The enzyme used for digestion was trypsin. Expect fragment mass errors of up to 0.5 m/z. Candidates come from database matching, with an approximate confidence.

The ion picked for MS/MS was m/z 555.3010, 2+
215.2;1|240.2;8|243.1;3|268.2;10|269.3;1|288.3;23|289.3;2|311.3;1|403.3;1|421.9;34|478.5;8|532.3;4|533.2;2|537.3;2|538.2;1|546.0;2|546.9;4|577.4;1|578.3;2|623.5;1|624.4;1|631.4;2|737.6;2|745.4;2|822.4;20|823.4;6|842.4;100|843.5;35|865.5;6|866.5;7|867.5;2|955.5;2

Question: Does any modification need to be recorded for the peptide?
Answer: No modifications to list.

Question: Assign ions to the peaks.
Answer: 288.3: y2 +LR, 403.3: y3 +D, 532.3: y4 +E, 745.4: y6 +NV, 842.4: y7 +P, 421.9: y7++, 478.5: y8++ +I, 268.2: b3 +GPI, 822.4: b8, 240.2: a3, 533.2: y4 isotope, 823.4: b8 isotope, 843.5: y7 isotope

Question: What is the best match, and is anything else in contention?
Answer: {"GPIPNVEDLR": "very strong, 99%"}

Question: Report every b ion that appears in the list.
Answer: b3 and b8.

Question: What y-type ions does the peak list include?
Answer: y2, y3, y4, y6, y7 and y8.

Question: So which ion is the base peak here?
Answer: The peak at m/z 842.4 comes from y7, that is, the last 7 residues (PNVEDLR), charge 1+.

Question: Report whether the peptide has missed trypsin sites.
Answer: None were missed.